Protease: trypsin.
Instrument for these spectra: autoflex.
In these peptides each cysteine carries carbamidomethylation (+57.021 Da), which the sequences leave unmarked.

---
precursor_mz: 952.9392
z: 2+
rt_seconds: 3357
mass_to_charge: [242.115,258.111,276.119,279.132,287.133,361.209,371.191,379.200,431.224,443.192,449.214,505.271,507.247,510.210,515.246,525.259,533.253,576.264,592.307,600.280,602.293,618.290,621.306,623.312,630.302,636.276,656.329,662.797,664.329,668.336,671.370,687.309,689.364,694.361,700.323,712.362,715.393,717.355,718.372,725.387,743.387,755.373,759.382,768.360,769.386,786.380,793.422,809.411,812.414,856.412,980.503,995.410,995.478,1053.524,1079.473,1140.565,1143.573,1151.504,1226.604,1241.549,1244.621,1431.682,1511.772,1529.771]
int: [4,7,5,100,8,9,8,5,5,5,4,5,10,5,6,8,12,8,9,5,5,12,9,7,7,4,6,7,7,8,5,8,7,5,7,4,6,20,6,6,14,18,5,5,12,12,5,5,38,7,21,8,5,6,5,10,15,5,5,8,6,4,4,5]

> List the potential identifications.
TSSISGPLS(ph)PAYTGQVPY
Reliability: 99%
Also possible: -

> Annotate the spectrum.
258.111 -> b3-H2O; 276.119 -> b3; 279.132 -> y2; 287.133 -> TGQ internal; 371.191 -> b4-H2O; 515.246 -> b6-H2O; 533.253 -> b6; 630.302 -> b7; 664.329 -> y6; 715.393 -> a8; 725.387 -> b8-H2O; 743.387 -> b8; 812.414 -> b9-H3PO4; 980.503 -> b11-H3PO4; 995.478 -> y9; 1143.573 -> b12-H3PO4; 1241.549 -> b12; 1244.621 -> b13-H3PO4